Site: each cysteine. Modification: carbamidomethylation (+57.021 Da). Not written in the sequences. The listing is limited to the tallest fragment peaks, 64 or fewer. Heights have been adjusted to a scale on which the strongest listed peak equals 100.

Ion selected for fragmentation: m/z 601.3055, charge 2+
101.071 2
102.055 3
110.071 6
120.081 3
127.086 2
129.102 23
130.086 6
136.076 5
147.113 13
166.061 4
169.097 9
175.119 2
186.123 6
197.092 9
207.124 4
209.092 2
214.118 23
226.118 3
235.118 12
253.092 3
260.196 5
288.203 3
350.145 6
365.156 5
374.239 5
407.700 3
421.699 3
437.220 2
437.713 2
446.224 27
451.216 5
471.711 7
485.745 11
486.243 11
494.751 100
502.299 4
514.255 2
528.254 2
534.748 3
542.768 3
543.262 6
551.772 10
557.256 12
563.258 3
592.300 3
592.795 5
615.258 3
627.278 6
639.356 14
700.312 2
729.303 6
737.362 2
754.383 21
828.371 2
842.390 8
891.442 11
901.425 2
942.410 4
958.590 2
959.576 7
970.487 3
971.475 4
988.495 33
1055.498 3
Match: VNPHDHQNLK (confident)
Modified residues: none
Molecular formula: C51H80N18O16
Precursor mass error: -2.9 ppm
Bonds covered: 9 of 9
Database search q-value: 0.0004
Peptide ends: one end was not made by the enzyme
Assignments:
y1 147.113
y2 260.196
y3 374.239
y4 502.299
y5 639.356
y6 754.383
y7 891.442
y7 2+ 446.224
y8 988.495
y8 2+ 494.751
y9 2+ 551.772
b2 214.118
b5 563.258
b6 700.312
b7 828.371
b8 942.410
b8 2+ 471.711
b9 1055.498
b9 2+ 528.254
y1-H2O 129.102
y1-NH3 130.086
y6-NH3 737.362
y7-H2O 2+ 437.220
y7-NH3 2+ 437.713
y8-H2O 970.487
y8-NH3 971.475
y8-H2O 2+ 485.745
y8-NH3 2+ 486.243
y9-H2O 2+ 542.768
y9-NH3 2+ 543.262
b2-NH3 197.092
a2 186.123
prec-H2O 2+ 592.300
prec-NH3 2+ 592.795
int(PH-CO) 207.124
int(PH) 235.118
int(HD) 253.092
int(PHD) 350.145
int(PHDHQ) 615.258
int(PHDHQN) 729.303
imm. Q 101.071
imm. H 110.071

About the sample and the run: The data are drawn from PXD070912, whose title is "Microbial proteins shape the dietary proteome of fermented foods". Sample conditions: material: tempeh; extract: SDS lysate, S-Trap tryptic peptides. Digestion of the proteins employed trypsin. Mass spectrometer: Orbitrap Exploris 480. Fragmentation method: HCD.